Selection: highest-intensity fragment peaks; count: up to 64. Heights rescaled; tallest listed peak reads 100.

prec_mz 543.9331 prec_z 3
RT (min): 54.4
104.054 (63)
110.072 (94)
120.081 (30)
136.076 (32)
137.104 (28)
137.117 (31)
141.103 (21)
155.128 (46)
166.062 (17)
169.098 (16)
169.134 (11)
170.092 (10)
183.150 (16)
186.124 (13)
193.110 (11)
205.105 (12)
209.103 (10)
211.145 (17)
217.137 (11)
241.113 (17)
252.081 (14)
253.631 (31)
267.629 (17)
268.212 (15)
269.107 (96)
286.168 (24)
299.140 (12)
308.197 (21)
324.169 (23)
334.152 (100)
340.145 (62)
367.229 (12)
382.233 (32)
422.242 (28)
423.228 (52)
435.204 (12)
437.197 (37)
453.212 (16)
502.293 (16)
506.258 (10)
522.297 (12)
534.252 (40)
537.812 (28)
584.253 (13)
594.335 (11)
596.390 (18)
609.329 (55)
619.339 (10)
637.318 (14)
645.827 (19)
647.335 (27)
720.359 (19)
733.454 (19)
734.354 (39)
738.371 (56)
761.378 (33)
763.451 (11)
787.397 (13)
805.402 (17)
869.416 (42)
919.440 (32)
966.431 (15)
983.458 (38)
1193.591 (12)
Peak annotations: y1 +K[Label:13C(6)15N(2)] = 155.13 | y2 +M = 286.17 | y3 +H = 423.23 | y4 +V = 522.30 | y5 +S = 609.33 | y6 +E = 738.37 | y7 +M = 869.42 | y8 +N = 983.46 | y10 +PI = 1193.59 | y11++ +P = 645.83 | b2 +MH = 269.11 | b3 +A = 340.15 | b4 +P = 437.20 | b5 +P = 534.25 | b5++ = 267.63 | b6 +I = 647.34 | b6++ = 324.17 | b7 +N = 761.38 | y1-H2O = 137.12 | y6-H2O = 720.36 | y8-NH3 = 966.43 | y11-NH3++ = 637.32 | a2 = 241.11 | a5 = 506.26 | a6 = 619.34 | int AP-CO = 141.10 | int AP = 169.10 | int PI-CO = 183.15 | int HA = 209.10 | int PI = 211.15 | int PPI = 308.20 | int PPIN = 422.24 | int ESVH = 453.21 | imm M = 104.05 | imm H = 110.07
Match: MHAPPINMESVHMK[Label:13C(6)15N(2)]
Conf.: very strong
Other candidates: none
Mods: a heavy SILAC label on K14 | Chemical formula: C63[13C]6H112N18[15N]2O19S3 | Mass error: +3.6 ppm | Intensity explained: 64% | Cleavages seen: 12 of 13 | Protein match: Coatomer subunit delta (ARCN1, P48444) | Protein positions: 264-277 | Observed mass: 1628.777 Da | Residues the ladder does not order: M1-H2

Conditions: The sample was obtained from Homo sapiens. The sample: strain: SNU-16; material: cells; health: stomach cancer; fraction: fraction 6. Digestion protease: trypsin. Run on Q Exactive, fragmented with HCD.